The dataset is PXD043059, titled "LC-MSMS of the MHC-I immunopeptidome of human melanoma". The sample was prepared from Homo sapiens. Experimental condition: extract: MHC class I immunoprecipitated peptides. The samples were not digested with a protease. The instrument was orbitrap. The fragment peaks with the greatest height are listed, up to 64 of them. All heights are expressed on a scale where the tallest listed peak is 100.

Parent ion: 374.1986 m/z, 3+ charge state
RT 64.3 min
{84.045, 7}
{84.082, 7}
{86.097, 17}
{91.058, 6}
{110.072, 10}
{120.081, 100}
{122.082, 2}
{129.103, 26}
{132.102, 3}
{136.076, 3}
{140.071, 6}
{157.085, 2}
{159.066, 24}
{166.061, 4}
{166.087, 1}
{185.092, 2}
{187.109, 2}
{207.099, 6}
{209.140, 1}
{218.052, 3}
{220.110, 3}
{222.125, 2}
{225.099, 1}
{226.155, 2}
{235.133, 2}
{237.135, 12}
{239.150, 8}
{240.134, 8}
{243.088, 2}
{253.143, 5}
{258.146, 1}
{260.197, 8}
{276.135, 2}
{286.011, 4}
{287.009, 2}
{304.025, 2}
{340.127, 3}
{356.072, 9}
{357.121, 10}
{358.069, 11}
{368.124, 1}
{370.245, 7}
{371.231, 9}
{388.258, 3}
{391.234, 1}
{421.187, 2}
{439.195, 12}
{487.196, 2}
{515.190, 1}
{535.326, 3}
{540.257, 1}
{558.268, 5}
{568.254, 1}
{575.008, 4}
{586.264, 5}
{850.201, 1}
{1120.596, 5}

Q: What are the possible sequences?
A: VHSDFFQKL
ID confidence: 99%

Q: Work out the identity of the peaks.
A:
84.045,immonium Q-NH3
84.082,immonium K-NH3
86.097,immonium L/I
110.072,immonium H
120.081,immonium F
132.102,y1
209.140,a2
225.099,int. HS
237.135,b2
260.197,y2
276.135,int. FQ
340.127,int. HSD
370.245,y3-H2O
371.231,y3-NH3
388.258,y3
421.187,b4-H2O
439.195,b4
487.196,int. HSDF
535.326,y4
558.268,a5
568.254,b5-H2O
586.264,b5

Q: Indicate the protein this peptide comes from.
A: Inhibitor of Bruton tyrosine kinase (IBTK, Q9P2D0), residues 584 to 592.

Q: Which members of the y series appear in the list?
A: y1, y2, y3 and y4.

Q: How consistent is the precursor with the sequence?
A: A theoretical m/z of 374.1977 puts the error at +2.4 ppm.

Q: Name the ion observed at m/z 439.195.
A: The signal at m/z 439.195 is annotated b4: the first 4 residues (VHSD), charge 1+.